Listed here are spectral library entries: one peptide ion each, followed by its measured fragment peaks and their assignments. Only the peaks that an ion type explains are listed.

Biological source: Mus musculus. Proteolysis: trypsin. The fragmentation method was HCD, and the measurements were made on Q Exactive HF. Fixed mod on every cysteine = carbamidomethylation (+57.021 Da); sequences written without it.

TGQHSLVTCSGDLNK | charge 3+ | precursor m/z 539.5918
	[129.102,100.0] (y1-18)
	[130.086,28.9] (y1-17)
	[133.043,21.7] (imm. C(cam))
	[147.112,44.3] (y1)
	[159.075,12.0] (b2)
	[244.128,13.1] (y2-17)
	[260.086,12.6] (int. SGD)
	[261.154,26.9] (y2)
	[374.237,18.8] (y3)
	[420.115,11.1] (int. CSGD)
	[511.221,13.5] (b5)
	[546.285,23.4] (y5)
	[606.298,24.0] (b6-18)
	[624.310,26.5] (b6)
	[633.318,41.2] (y6)
	[723.379,22.2] (b7)
	[793.349,19.7] (y7)
	[894.396,17.6] (y8)
Estimated probability: 0.99

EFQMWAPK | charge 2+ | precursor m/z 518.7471
	[120.080,83.0] (imm. F)
	[129.102,34.5] (y1-18)
	[130.086,26.7] (y1-17)
	[141.102,6.8] (int. AP-28)
	[147.112,43.2] (y1)
	[159.091,24.9] (imm. W)
	[169.097,7.6] (int. AP)
	[226.154,14.2] (y2-18)
	[244.164,100.0] (y2)
	[249.122,30.2] (a2)
	[259.106,20.8] (b2-18)
	[276.131,7.4] (int. FQ)
	[315.201,38.1] (y3)
	[318.126,6.1] (int. MW)
	[387.164,43.8] (b3-18)
	[446.185,5.0] (int. QMW)
	[501.277,13.1] (y4)
	[632.317,12.8] (y5)
	[743.346,7.4] (y6-17)
	[760.379,7.8] (y6)
Estimated probability: 0.99

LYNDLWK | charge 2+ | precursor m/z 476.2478
	[129.102,24.5] (y1-18)
	[130.086,13.3] (y1-17)
	[136.075,100.0] (imm. Y)
	[147.112,21.6] (y1)
	[159.091,19.0] (imm. W)
	[202.081,3.9] (int. ND-28)
	[230.076,14.3] (int. ND)
	[249.159,33.9] (a2)
	[277.153,4.2] (b2)
	[278.112,3.8] (int. YN)
	[316.163,5.3] (y2-17)
	[333.190,32.2] (y2)
	[343.159,25.2] (int. NDL)
	[393.138,18.6] (int. YND)
	[446.276,6.9] (y3)
	[478.226,3.0] (a4)
	[506.222,5.0] (b4)
	[529.239,4.5] (int. NDLW)
	[561.306,5.5] (y4)
	[658.314,4.1] (y5-17)
	[675.344,23.1] (y5)
	[838.404,17.4] (y6)
Estimated probability: 0.99

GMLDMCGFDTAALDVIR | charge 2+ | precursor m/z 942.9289
	[120.080,65.6] (imm. F)
	[133.043,11.8] (imm. C(cam))
	[161.074,37.3] (a2)
	[175.118,49.4] (y1)
	[189.068,59.2] (b2)
	[201.124,24.4] (int. LD-28)
	[229.117,28.3] (int. LD)
	[288.202,12.7] (y2)
	[292.078,6.9] (int. MC)
	[302.153,9.2] (b3)
	[349.099,9.1] (int. MCG)
	[387.267,43.6] (y3)
	[417.177,24.9] (b4)
	[502.296,29.6] (y4)
	[548.223,7.0] (b5)
	[615.381,12.6] (y5)
	[686.414,23.5] (y6)
	[757.453,35.6] (y7)
	[858.505,51.0] (y8)
	[973.526,67.7] (y9)
	[1120.598,33.5] (y10)
	[1177.613,100.0] (y11)
	[1320.619,8.9] (y12-17)
	[1337.647,67.7] (y12)
	[1468.672,22.5] (y13)
Estimated probability: 0.99

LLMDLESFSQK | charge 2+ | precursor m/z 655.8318
	[120.081,55.8] (imm. F)
	[129.102,34.1] (y1-18)
	[130.085,7.2] (y1-17)
	[147.112,25.9] (y1)
	[199.180,100.0] (a2)
	[201.122,13.8] (int. DL-28)
	[215.138,5.8] (int. LE-28)
	[219.079,4.8] (int. MD-28)
	[227.174,46.9] (b2)
	[229.117,5.6] (int. DL)
	[243.131,4.9] (int. LE)
	[247.074,12.4] (int. MD)
	[257.160,6.9] (y2-18)
	[258.143,11.4] (y2-17)
	[330.164,4.5] (int. LES)
	[360.155,12.7] (int. LMD)
	[362.202,19.2] (y3)
	[509.265,5.2] (y4)
	[596.300,21.6] (y5)
	[725.340,20.3] (y6)
	[838.426,19.9] (y7)
	[953.443,27.3] (y8)
	[1084.493,41.9] (y9)
Estimated probability: 0.99